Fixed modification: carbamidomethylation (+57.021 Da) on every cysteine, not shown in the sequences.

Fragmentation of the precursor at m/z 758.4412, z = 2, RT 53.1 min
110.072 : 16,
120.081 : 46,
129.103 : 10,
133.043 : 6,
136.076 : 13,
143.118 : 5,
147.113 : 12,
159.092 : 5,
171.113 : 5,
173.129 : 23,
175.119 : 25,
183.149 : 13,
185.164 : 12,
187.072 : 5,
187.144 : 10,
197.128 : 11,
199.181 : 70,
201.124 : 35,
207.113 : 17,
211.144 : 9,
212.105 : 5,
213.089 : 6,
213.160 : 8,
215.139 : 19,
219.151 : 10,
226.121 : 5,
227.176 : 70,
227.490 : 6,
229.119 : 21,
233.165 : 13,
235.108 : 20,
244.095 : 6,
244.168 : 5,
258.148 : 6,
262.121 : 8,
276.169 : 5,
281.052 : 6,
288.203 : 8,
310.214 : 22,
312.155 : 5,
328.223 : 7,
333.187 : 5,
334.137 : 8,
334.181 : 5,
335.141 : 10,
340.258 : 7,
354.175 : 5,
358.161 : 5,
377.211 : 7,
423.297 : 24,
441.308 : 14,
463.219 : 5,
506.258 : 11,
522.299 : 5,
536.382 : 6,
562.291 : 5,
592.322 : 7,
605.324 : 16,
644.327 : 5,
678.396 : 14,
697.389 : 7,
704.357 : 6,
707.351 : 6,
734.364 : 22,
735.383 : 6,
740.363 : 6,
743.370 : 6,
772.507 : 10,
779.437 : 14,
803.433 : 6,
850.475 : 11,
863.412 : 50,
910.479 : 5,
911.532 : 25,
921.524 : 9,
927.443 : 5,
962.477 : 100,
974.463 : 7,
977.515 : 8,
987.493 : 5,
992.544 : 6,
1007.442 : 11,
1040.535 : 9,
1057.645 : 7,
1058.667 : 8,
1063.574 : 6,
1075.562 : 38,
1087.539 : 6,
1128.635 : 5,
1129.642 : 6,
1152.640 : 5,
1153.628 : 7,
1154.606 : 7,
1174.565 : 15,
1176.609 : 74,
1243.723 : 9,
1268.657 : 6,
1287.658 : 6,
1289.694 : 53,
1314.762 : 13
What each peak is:
y1 175.119
internal IV-CO 185.164
internal IT-CO 187.144
internal IT-H2O 197.128
a2 199.181
internal VE-CO 201.124
internal IV 213.160
internal IT 215.139
b2 227.176
internal VE 229.119
y2 276.169
internal IIT-H2O 310.214
internal IIT 328.223
b3 340.258
internal VEE 358.161
y3 377.211
b4-H2O 423.297
b4 441.308
y4 506.258
b5-H2O 536.382
y5 605.324
y6 734.364
y7 863.412
b8 911.532
y8 962.477
y9 1075.562
y10 1176.609
y11 1289.694
Best match: IIITIVEEVETTR - almost certain
Modified residues: none | Precursor mass error: +8.1 ppm | Bond coverage: 11 of 12 | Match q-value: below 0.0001 | Species: Bos taurus | Residues the ladder does not order: none

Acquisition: Taxon: Bos taurus. The study follows how the rumen epithelium of dairy calves changes in protein make-up from birth to after weaning. Male Holstein calves were sampled at day 0, 30, 60 and 90 of age, five per age. Their rumen epithelium was profiled by label-free shotgun proteomics. Conditions of this sample: strain: Holstein; material: rumen epithelium. Digestion of the proteins employed trypsin. Instrument: Q Exactive HF (fragmentation by HCD).